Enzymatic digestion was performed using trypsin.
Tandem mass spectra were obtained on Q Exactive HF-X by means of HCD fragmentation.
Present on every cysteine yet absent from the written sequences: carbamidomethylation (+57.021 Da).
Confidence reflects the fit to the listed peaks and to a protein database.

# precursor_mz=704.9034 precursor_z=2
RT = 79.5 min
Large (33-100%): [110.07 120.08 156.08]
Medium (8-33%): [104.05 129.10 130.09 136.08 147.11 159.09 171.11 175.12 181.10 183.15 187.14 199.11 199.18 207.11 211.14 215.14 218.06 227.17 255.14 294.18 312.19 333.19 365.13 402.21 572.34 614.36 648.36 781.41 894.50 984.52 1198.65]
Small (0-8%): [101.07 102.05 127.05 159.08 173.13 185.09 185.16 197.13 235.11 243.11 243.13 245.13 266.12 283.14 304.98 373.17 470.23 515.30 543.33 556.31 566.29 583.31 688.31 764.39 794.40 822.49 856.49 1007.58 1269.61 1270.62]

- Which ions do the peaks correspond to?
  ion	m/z
y_1 +H	156.08
y_2 +V	255.14
y_3 +F	402.21
y_4 +I	515.30
y_8	984.52
y_10 +TI	1198.65
y_11²⁺ +P	648.36
b_2 +LP	211.14
b_3 +T	312.19
b_7	781.41
b_8 +L	894.50
b_9 +I	1007.58
b_3-H2O	294.18
b_7-NH3	764.39
a_2	183.15
PT-CO internal	171.11
PT-H2O internal	181.10
TI-CO internal	187.14
TI-H2O internal	197.13
PT internal	199.11
LI-CO internal	199.18
TI internal	215.14
LI internal	227.17
NQ internal	243.11
INNQ internal	470.23
imm Q	101.07
imm H	110.07
imm F	120.08

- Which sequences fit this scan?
  * LPTINNQLIFVH 99%

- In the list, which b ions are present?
  b2, b3, b7, b8 and b9.

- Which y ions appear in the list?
  y1, y2, y3, y4, y8, y10 and y11.

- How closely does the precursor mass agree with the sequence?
  We calculate m/z 704.9010, so the error is +3.4 ppm.